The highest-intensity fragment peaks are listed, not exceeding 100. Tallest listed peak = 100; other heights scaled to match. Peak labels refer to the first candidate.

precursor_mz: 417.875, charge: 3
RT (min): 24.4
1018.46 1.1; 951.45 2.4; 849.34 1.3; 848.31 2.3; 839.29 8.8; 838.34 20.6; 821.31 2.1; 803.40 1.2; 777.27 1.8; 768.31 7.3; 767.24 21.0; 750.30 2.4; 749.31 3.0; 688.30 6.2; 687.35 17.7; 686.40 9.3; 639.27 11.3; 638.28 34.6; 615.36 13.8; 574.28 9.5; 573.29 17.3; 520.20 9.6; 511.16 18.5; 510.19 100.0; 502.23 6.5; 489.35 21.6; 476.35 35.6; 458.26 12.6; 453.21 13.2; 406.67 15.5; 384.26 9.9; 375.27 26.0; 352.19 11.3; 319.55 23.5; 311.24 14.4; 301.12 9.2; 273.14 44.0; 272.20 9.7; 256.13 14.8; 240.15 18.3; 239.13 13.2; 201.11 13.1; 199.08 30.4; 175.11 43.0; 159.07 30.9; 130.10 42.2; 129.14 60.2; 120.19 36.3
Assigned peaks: y1 +R 175.11 | y3 +YD 453.21 | y4 +G 510.19 | y5 +K 638.28 | y5++ 319.55 | y6 +E 767.24 | y6++ 384.26 | y7 +A 838.34 | y8 +L 951.45 | y8++ 476.35 | b2 +NW 301.12 | y2-H2O 272.20 | y6-H2O 749.31 | y6-H2O++ 375.27 | y7-NH3 821.31 | a2 273.14 | imm(W) 159.07 | y4 isotope 511.16 | y5 isotope 639.27 | y6 isotope 768.31 | y7 isotope 839.29
Assignment: NWLAEKGYDR, firm, 99%
Modifications: none
Molecular formula: C56H82N16O17
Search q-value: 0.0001
Measured neutral mass: 1250.603 Da
Order taken from the database: N1-W2, Y8-D9

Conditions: The peptides result from digestion with trypsin. Instrument: Orbitrap Fusion (fragmentation by HCD). Fragments were measured at unit resolution, so match them within 0.5 m/z.